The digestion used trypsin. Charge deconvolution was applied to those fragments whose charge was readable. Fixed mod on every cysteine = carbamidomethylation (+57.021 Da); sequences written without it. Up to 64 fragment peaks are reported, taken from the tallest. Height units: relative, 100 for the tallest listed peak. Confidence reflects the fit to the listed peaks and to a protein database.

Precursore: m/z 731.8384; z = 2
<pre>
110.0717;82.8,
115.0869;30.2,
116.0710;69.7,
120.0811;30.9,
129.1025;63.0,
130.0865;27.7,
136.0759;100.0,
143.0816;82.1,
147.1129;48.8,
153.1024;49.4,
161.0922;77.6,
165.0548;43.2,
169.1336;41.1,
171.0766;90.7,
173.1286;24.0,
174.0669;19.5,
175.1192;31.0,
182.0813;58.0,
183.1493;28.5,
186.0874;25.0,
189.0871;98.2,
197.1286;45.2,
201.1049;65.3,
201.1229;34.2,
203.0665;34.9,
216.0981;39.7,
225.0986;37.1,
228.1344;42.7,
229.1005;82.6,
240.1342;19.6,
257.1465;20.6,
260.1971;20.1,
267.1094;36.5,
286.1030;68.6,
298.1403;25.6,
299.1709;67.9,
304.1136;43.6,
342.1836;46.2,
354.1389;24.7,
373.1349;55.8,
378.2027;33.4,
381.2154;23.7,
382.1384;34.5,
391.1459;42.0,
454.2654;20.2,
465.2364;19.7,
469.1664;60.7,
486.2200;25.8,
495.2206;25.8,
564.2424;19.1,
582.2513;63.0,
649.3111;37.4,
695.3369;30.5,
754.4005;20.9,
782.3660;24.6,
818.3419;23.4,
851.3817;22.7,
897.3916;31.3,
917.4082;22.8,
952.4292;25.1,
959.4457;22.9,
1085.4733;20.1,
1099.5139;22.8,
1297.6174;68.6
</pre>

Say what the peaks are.
110.0717 (immonium H); 136.0759 (immonium Y); 161.0922 (a2); 171.0766 (b2-H2O); 182.0813 (y1); 189.0871 (b2); 286.1030 (b3-H2O); 304.1136 (b3); 354.1389 (internal-EHS); 373.1349 (b4-H2O); 378.2027 (y3); 382.1384 (internal-DEH); 391.1459 (b4); 465.2364 (y4); 469.1664 (internal-DEHS); 486.2200 (b5-H2O); 495.2206 (internal-IDEH); 959.4457 (y8); 1085.4733 (b10)

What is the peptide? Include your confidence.
STDSLIDEHSPVY (prob. 0.99)

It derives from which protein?
dynamin GTPase (LOC118263432, A0A9R0EG56, Spodoptera frugiperda), residues 514 to 526 (not unique: other genes encoding it, 1).

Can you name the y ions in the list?
y1, y3, y4 and y8.

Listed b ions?
b2, b3, b4 and b10.